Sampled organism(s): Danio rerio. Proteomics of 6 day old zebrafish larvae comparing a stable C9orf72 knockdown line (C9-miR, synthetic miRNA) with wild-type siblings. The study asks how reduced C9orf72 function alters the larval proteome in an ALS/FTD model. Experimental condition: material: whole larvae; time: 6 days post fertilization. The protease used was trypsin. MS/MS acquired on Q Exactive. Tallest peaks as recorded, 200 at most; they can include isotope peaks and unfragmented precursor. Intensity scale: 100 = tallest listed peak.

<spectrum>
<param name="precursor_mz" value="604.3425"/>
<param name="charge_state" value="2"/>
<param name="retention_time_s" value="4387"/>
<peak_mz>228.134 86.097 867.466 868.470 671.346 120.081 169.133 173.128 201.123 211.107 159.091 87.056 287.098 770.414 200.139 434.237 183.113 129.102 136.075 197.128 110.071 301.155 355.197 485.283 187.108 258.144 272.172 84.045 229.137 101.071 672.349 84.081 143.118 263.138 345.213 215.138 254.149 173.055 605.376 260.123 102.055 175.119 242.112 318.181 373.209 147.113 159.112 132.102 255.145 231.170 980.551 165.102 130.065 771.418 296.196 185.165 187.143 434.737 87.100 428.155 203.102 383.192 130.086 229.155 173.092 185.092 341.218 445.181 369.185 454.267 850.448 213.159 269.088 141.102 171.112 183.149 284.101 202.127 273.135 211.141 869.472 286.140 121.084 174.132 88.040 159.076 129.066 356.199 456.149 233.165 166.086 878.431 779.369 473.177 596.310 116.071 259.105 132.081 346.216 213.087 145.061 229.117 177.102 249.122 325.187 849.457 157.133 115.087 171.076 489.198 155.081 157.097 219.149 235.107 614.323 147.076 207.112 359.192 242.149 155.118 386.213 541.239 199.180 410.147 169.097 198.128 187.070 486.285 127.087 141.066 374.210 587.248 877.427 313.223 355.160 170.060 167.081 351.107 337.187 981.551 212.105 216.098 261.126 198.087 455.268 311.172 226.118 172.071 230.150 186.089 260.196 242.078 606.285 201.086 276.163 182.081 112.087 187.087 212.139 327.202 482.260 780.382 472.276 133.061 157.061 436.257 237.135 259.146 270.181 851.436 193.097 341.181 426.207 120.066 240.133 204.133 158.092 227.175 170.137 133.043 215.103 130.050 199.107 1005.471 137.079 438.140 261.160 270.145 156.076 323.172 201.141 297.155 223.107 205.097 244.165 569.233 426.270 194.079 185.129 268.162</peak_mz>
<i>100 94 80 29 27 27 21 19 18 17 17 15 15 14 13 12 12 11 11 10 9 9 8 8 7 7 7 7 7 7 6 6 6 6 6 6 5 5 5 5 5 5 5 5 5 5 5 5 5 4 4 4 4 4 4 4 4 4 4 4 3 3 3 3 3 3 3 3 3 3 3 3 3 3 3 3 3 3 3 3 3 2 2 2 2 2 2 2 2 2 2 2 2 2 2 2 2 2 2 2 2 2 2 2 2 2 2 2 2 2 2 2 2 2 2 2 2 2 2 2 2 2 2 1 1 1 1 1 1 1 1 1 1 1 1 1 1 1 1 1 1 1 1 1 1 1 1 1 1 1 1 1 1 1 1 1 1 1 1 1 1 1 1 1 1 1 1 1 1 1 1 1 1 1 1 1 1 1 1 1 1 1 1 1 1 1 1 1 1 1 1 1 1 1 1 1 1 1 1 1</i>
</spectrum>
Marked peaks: Imm-E-H2O = 84.045, Imm-L/I = 86.097, Imm-N = 87.056, Imm-L/I iso1 = 87.100, Imm-E = 102.055, Imm-R-NH3 = 112.087, internal VG-CO = 129.102, internal VG = 157.097, y1-NH3 = 158.092, internal GE-CO = 159.076, internal PV-CO = 169.133, internal PV-CO iso1 = 170.137, y1 = 175.119, internal GE = 187.070, internal PV = 197.128, a2 = 200.139, internal EV-CO = 201.123, a2 iso1 = 201.141, internal EV-CO iso1 = 202.127, b2-NH3 = 211.107, b2 = 228.134, internal EV = 229.117, b2 iso1 = 229.137, internal PVG = 254.149, y2-NH3 = 255.145, y2 = 272.172, internal VGE = 286.140, internal VNP = 311.172, a3 = 313.223, internal NIP = 325.187, b3 = 341.218, y3-NH3 = 369.185, internal PVGE = 383.192, y3 = 386.213, y8 2+ = 434.237, y8 2+ iso1 = 434.737, internal PVGEV = 482.260, y4 = 485.283, y4 iso1 = 486.285, y5-H2O = 596.310, y5 = 614.323, y6 = 671.346, y6 iso1 = 672.349, y7 = 770.414, y7 iso1 = 771.418, y8-H2O = 849.457, y8-NH3 = 850.448, y8 = 867.466, y8 iso1 = 868.470, y8 iso2 = 869.472, y9 = 980.551, y9 iso1 = 981.551
Leading candidate: LNIPVGEVNPR (0.99)
Modifications: none | Precursor mass error: -1.3 ppm | Backbone bonds with an ion: 9 of 10 | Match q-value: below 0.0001 | Source protein: Sodium/potassium-transporting ATPase subunit alpha (atp1a1a.4, Q90X33) | Protein positions: 649-659